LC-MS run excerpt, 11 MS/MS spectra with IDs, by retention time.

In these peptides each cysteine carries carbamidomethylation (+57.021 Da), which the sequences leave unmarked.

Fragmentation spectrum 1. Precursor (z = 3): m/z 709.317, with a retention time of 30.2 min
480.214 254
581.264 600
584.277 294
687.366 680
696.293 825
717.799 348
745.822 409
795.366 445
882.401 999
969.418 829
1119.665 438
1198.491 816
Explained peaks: 480.214 -> y4+, 581.264 -> y5+, 584.277 -> b7-NH3+, 696.293 -> y6+, 795.366 -> y7+, 882.401 -> y8+, 969.418 -> y9+, 1198.491 -> y11+
Ranking:
1) SGVSNGVAQQNDSSVDTDSMK - high, 90%
Chemical formula: C82H136N26O38S
Residues the ladder does not order: S1-Q10, N11-D12, D18-K21

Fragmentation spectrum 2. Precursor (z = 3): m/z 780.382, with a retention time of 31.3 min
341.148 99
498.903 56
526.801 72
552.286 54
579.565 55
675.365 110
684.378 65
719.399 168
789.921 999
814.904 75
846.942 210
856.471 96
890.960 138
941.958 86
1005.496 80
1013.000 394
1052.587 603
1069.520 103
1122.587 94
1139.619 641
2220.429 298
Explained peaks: 341.148 -> PDQ internal, 526.801 -> y10++, 675.365 -> y13-NH3++, 719.399 -> y7+, 789.921 -> y15++, 846.942 -> y16++, 856.471 -> y8+, 1013.000 -> y20++, 1052.587 -> y10+, 1122.587 -> y11-NH3+, 1139.619 -> y11+
Ranking:
1) ANEGSTSNPDQVSPVHSATTALR - high, 90%
Chemical formula: C95H155N31O38
Residues the ladder does not order: A1-E3, G4-S7, P9-V12, P14-V15, S17-R23

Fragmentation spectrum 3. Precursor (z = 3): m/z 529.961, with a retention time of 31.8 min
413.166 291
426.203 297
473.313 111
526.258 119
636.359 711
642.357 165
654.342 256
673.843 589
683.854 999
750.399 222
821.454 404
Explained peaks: 413.166 -> PEAD internal, 636.359 -> y5+, 654.342 -> b6+, 673.843 -> y12++, 750.399 -> y6+, 821.454 -> y7+
Ranking:
1) KLPEADIANPLHNR - high, 90%
Chemical formula: C69H114N22O21
Residues the ladder does not order: K1-L2, P3-D6, P10-R14

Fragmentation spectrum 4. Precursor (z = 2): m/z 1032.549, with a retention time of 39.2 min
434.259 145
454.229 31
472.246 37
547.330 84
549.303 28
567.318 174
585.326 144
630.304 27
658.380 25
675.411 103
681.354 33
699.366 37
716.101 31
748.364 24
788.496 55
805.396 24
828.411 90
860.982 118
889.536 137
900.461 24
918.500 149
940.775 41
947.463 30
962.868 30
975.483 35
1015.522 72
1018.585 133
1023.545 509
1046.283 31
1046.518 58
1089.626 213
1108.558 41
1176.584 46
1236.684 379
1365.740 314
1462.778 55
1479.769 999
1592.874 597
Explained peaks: 434.259 -> y4+, 454.229 -> b4-H2O+, 472.246 -> b4+, 567.318 -> b5-H2O+, 585.326 -> b5+, 630.304 -> b11-NH3++, 658.380 -> y6-NH3+, 675.411 -> y6+, 681.354 -> b6-H2O+, 699.366 -> b6+, 788.496 -> y7+, 828.411 -> b7+, 860.982 -> y15++, 889.536 -> y8+, 918.500 -> y16++, 975.483 -> b8+, 1018.585 -> y9+, 1023.545 -> prec-H2O++, 1046.518 -> b9+, 1089.626 -> y10+, 1236.684 -> y11+, 1365.740 -> y12+, 1462.778 -> y13-NH3+, 1479.769 -> y13+, 1592.874 -> y14+
Ranking:
1) EVDKLNEFAETIQISSLK - very high, 99%
Chemical formula: C91H150N22O32
Residues the ladder does not order: E1-V2, Q13-I14, S15-K18

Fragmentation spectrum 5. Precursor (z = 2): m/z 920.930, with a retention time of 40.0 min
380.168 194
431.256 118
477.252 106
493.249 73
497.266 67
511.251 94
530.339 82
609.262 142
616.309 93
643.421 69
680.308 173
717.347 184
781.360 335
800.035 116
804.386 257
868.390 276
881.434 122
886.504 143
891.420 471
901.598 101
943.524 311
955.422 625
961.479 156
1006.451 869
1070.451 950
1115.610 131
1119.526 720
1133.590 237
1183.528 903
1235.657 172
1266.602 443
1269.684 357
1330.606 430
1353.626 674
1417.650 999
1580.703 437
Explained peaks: 493.249 -> b4-H2O+, 616.309 -> y6-CH4SO+, 680.308 -> y6+, 781.360 -> y7+, 804.386 -> y8-CH4SO+, 868.390 -> y8+, 891.420 -> y9-CH4SO+, 955.422 -> y9+, 1006.451 -> y10-CH4SO+, 1070.451 -> y10+, 1183.528 -> y11+, 1266.602 -> y12-CH4SO+, 1330.606 -> y12+, 1417.650 -> y13+, 1580.703 -> y14+
Ranking:
1) FLYSFLDSSTATGM(ox)ER - very high, 99%
Chemical formula: C81H121N19O28S
Residues the ladder does not order: F1-L2, A11-R16

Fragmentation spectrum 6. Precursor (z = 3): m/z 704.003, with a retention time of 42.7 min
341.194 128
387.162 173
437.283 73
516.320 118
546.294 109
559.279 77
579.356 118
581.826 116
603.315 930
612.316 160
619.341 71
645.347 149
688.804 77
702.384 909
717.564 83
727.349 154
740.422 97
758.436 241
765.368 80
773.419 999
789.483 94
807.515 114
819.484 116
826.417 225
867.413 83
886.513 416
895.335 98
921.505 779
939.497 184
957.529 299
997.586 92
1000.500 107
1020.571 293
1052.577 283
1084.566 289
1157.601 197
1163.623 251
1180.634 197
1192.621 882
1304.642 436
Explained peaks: 546.294 -> y4+, 603.315 -> y5+, 702.384 -> y6+, 773.419 -> y7+, 886.513 -> y8+, 957.529 -> y9+
Ranking:
1) SEIDDEYTEAAIAVGLEER - high, 90%
Chemical formula: C89H140N22O37
Residues the ladder does not order: S1-A10, L16-R19

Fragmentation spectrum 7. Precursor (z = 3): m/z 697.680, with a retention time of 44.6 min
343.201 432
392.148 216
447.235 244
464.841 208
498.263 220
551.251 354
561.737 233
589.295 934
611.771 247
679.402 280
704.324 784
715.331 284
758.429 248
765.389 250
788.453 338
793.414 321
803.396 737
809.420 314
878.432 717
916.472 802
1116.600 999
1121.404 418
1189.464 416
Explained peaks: 589.295 -> y5+, 704.324 -> y6+, 765.389 -> y14-NH3++, 803.396 -> y7+, 809.420 -> y15++, 916.472 -> y8+, 1116.600 -> y10+
Ranking:
1) TNEEATETVSILVDGLEDR - high, 90%
Chemical formula: C86H143N23O37
Residues the ladder does not order: T1-E4, A5-V9, S10-I11, G15-R19

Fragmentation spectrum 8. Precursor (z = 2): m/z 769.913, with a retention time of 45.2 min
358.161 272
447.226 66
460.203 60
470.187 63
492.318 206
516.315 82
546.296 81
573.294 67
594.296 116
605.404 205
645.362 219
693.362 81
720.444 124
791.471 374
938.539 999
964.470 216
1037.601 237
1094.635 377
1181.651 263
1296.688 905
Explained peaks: 358.161 -> b3+, 447.226 -> FADL internal, 492.318 -> y4+, 605.404 -> y5+, 791.471 -> y7+, 938.539 -> y8+, 1037.601 -> y9+, 1094.635 -> y10+, 1181.651 -> y11+, 1296.688 -> y12+
Ranking:
1) LEDSGVFADLFVVK - very high, 99%
Chemical formula: C72H111N15O22
Residues the ladder does not order: L1-E2, A8-D9, F11-K14

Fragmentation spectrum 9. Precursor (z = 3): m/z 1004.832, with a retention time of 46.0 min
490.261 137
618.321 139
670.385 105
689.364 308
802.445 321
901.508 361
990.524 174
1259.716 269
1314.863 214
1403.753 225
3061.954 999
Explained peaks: 490.261 -> y4+, 618.321 -> y5+, 670.385 -> b7+, 689.364 -> y6+, 802.445 -> y7+, 901.508 -> y8+, 1259.716 -> y12+, 1403.753 -> y14+
Ranking:
1) SEVLAAVDDFGFQETSGGTSLVLAQVESR - high, 90%
Chemical formula: C130H206N34O48
Residues the ladder does not order: S1-V7, D8-T15, S16-G17, G18-L21, V26-R29

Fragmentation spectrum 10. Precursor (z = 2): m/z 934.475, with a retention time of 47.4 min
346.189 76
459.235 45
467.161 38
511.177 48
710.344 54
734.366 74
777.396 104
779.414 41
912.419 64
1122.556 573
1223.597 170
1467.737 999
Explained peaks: 710.344 -> y6+, 734.366 -> y13++, 912.419 -> y8+, 1122.556 -> y10+, 1223.597 -> y11+, 1467.737 -> y13+
Ranking:
1) GMVLPFTPLAMSFDDVK - high, 90%
Chemical formula: C86H134N18O24S2
Residues the ladder does not order: G1-L4, P5-F6, P8-L9, A10-M11, S12-K17

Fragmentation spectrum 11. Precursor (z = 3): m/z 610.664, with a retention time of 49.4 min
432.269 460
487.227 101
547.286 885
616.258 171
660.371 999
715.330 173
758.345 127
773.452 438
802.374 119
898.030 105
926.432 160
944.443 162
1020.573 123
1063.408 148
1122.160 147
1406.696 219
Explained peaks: 487.227 -> PLM(ox)E internal, 547.286 -> y5+, 660.371 -> y6+, 758.345 -> b7+, 773.452 -> y7+, 926.432 -> b9-H2O+, 944.443 -> b9+
Ranking:
1) AAPLM(ox)EEVSLLIDAVSR - high, 90%
Chemical formula: C79H136N20O27S
Residues the ladder does not order: A1-E7, V8-S9, D13-R17

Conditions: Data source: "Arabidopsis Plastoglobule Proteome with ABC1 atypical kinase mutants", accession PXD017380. The sample was sourced from Arabidopsis thaliana. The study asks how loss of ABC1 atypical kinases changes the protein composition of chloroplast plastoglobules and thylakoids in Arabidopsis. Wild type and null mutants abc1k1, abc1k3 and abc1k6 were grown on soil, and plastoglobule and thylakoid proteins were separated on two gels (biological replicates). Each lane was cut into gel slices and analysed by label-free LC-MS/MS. The sample: strain: Col-0; time: 2.5 weeks growth; medium: soil, 16 hour photoperiod. The proteins had been digested by trypsin. Data acquired on Q Exactive.